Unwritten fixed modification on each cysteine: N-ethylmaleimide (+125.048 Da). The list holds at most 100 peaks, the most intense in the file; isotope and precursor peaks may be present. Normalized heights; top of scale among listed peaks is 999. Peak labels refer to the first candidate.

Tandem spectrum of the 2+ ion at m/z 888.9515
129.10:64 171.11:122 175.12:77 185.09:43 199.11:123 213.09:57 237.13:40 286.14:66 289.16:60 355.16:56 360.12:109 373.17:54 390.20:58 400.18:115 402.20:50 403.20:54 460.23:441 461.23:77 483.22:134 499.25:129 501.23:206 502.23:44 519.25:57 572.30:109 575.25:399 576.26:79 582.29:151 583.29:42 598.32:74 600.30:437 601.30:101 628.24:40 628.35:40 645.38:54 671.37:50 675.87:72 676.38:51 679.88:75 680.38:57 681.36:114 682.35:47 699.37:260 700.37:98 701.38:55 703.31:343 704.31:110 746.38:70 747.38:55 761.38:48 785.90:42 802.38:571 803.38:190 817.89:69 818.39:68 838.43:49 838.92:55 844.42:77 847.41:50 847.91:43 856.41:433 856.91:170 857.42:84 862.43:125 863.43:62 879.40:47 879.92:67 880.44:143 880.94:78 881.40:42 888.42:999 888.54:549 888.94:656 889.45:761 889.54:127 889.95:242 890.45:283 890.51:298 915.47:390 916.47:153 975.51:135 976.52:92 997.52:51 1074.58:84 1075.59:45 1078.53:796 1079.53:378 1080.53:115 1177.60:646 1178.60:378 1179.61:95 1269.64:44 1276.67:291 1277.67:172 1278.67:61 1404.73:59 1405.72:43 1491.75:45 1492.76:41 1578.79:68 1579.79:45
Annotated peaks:
- 175.12: y1 +R
- 289.16: y3 +GG
- 403.20: y5 +GG
- 460.23: y6 +G
- 575.25: y7 +N[+0.9840]
- 703.31: y8 +Q
- 802.38: y9 +V
- 915.47: y10 +I
- 1078.53: y11 +Y
- 1177.60: y12 +V
- 1276.67: y13 +V
- 1404.73: y14 +Q
- 1491.75: y15 +S
- 746.38: y15 2+
- 1578.79: y16 +S
- 838.43: y17 2+ +P
- 199.11: b2 +TP
- 286.14: b3 +S
- 373.17: b4 +S
- 501.23: b5 +Q
- 600.30: b6 +V
- 699.37: b7 +V
- 862.43: b8 +Y
- 975.51: b9 +I
- 1074.58: b10 +V
- 355.16: b4-H2O
- 483.22: b5-H2O
- 582.29: b6-H2O
- 681.36: b7-H2O
- 844.42: b8-H2O
- 171.11: a2
- 572.30: a6
- 671.37: a7
- 185.09: internal-PS
- 400.18: internal-PSSQ
- 402.20: internal-SSQV
- 499.25: internal-PSSQV
- 598.32: internal-PSSQVV
- 461.23: y6 M+1
- 502.23: b5 M+1
- 576.26: y7 M+1
- 583.29: b6-H2O M+1
- 601.30: b6 M+1
- 682.35: b7-H2O M+1
- 700.37: b7 M+1
- 701.38: b7 M+2
- 704.31: y8 M+1
- 803.38: y9 M+1
- 838.92: y17 2+ M+1
- 863.43: b8 M+1
- 916.47: y10 M+1
- 976.52: b9 M+1
- 1075.59: b10 M+1
- 1079.53: y11 M+1
- 1080.53: y11 M+2
- 1178.60: y12 M+1
- 1179.61: y12 M+2
- 1277.67: y13 M+1
- 1278.67: y13 M+2
- 1405.72: y14 M+1
- 1492.76: y15 M+1
- 1579.79: y16 M+1
Peptide call: TPSSQVVYIVQN[+0.9840]GGGGGR
Estimated probability: 99%
Mods: deamidation on N12; Monoisotopic mass: 1775.8802 Da; Mass error: +4.6 ppm; Matched intensity: 61%; Cleavages seen: 15 of 17; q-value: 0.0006; Observed mass: 1775.888 Da; Residues the ladder does not order: none

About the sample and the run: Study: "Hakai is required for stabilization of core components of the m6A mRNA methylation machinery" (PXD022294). Sample from Drosophila melanogaster. The study asks how the E3 ubiquitin ligase Hakai contributes to the m6A mRNA methyltransferase complex in Drosophila S2R+ cells. Proteome analyses compared Hakai-depleted cells with lacZ dsRNA control cells using SILAC forward and reverse label swaps, and label-free proteomes were acquired for control knockdowns. The proteins were cleaved with trypsin. Acquisition details: instrument Q Exactive Plus, fragmentation HCD.